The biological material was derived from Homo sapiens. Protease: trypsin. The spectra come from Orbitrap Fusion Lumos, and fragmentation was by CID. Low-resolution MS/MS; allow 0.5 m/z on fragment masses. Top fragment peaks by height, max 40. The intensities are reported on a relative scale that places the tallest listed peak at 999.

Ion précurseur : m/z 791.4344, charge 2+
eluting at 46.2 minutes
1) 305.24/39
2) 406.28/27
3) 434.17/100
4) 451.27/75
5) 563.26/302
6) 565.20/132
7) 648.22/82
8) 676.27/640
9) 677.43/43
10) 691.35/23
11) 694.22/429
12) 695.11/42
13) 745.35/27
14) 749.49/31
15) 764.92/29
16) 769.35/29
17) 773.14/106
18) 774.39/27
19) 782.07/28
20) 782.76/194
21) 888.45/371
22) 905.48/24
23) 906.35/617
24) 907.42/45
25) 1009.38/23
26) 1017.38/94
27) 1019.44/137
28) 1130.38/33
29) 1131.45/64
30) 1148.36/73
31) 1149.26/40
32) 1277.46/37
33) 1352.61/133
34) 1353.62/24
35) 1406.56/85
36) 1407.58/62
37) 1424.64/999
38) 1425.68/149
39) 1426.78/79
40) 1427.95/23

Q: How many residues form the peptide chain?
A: Peptide length = 8 residues.

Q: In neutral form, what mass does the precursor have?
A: M = (m/z − 1.00728) × 2 = 1580.854 Da.

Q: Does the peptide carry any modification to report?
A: Yes. On the peptide: a TMTpro tag on the N-terminus and a TMTpro tag on K8.

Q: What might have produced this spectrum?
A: [+304.2071]-EELPDENK[+304.2071]
Estimated confidence: high, 99%

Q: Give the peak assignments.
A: 676.27 [b3] | 906.35 [y5] | 694.22 [y3] | 888.45 [b5] | 563.26 [b2] | 1019.44 [y6] | 565.20 [y2] | 773.14 [b4] | 434.17 [b1] | 1017.38 [b6] | 648.22 [a3] | 451.27 [y1] | 1148.36 [y7] | 907.42 [y5 isotope] | 677.43 [b3 isotope] | 695.11 [y3 isotope] | 1149.26 [y7 isotope] | 1130.38 [y7-H2O] | 406.28 [a1] | 745.35 [a4]

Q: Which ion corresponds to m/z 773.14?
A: The peak at m/z 773.14 belongs to b4, i.e. the first 4 residues (EELP), charge 1+.

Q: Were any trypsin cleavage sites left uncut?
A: Zero.

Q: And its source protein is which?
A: Caveolae-associated protein 2 (CAVIN2, O95810), residues 184 to 191.

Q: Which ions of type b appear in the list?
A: b1, b2, b3, b4, b5 and b6.